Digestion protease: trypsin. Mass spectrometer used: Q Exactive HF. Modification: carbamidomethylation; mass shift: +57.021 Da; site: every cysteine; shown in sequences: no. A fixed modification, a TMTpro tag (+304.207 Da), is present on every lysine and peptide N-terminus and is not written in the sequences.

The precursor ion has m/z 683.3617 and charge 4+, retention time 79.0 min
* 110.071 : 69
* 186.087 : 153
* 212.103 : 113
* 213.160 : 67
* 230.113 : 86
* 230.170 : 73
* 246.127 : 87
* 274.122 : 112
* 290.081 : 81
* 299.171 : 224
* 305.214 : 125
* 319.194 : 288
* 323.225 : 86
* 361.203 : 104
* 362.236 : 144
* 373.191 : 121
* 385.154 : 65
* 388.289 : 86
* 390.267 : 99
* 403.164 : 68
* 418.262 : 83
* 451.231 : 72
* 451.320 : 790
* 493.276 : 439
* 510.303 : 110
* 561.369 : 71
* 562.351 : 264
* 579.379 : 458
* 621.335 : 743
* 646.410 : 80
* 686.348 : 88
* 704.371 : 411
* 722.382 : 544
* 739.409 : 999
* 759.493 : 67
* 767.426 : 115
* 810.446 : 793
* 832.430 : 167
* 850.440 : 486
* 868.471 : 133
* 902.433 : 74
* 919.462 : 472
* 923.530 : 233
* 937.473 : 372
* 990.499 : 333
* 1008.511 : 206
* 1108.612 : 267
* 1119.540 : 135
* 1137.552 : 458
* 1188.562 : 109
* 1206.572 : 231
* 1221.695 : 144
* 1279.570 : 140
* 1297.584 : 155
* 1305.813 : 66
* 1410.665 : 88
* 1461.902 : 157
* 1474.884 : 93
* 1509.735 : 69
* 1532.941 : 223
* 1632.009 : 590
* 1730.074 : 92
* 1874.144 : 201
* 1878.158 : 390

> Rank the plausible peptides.
- GMQTQSAECLVIGQIACQK - secure

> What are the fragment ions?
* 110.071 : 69 none
* 186.087 : 153 int. GQ
* 212.103 : 113 int. QT-H2O
* 213.160 : 67 int. LV
* 230.113 : 86 int. QT
* 230.170 : 73 none
* 246.127 : 87 int. CL-CO
* 274.122 : 112 int. CL
* 290.081 : 81 int. EC
* 299.171 : 224 int. IGQ
* 305.214 : 125 whole tag
* 319.194 : 288 none
* 323.225 : 86 none
* 361.203 : 104 none
* 362.236 : 144 b1+
* 373.191 : 121 int. CLV
* 385.154 : 65 int. ECL-H2O
* 388.289 : 86 none
* 390.267 : 99 none
* 403.164 : 68 int. ECL
* 418.262 : 83 none
* 451.231 : 72 none
* 451.320 : 790 y1+
* 493.276 : 439 b2+
* 510.303 : 110 none
* 561.369 : 71 y2-H2O+
* 562.351 : 264 y2-NH3+
* 579.379 : 458 y2+
* 621.335 : 743 b3+
* 646.410 : 80 none
* 686.348 : 88 none
* 704.371 : 411 b4-H2O+
* 722.382 : 544 b4+
* 739.409 : 999 y3+
* 759.493 : 67 none
* 767.426 : 115 none
* 810.446 : 793 y4+
* 832.430 : 167 b5-H2O+
* 850.440 : 486 b5+
* 868.471 : 133 none
* 902.433 : 74 none
* 919.462 : 472 b6-H2O+
* 923.530 : 233 y5+
* 937.473 : 372 b6+
* 990.499 : 333 b7-H2O+
* 1008.511 : 206 b7+
* 1108.612 : 267 y7+
* 1119.540 : 135 b8-H2O+
* 1137.552 : 458 b8+
* 1188.562 : 109 none
* 1206.572 : 231 none
* 1221.695 : 144 y8+
* 1279.570 : 140 b9-H2O+
* 1297.584 : 155 b9+
* 1305.813 : 66 none
* 1410.665 : 88 b10+
* 1461.902 : 157 none
* 1474.884 : 93 none
* 1509.735 : 69 b11+
* 1532.941 : 223 none
* 1632.009 : 590 none
* 1730.074 : 92 none
* 1874.144 : 201 none
* 1878.158 : 390 none

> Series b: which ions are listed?
b1, b2, b3, b4, b5, b6, b7, b8, b9, b10 and b11.

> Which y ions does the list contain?
y1, y2, y3, y4, y5, y7 and y8.

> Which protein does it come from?
Selenocysteine-specific elongation factor (Eefsec, A0A8I6AN39), residues 108 to 126.

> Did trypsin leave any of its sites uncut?
Missed sites: 0.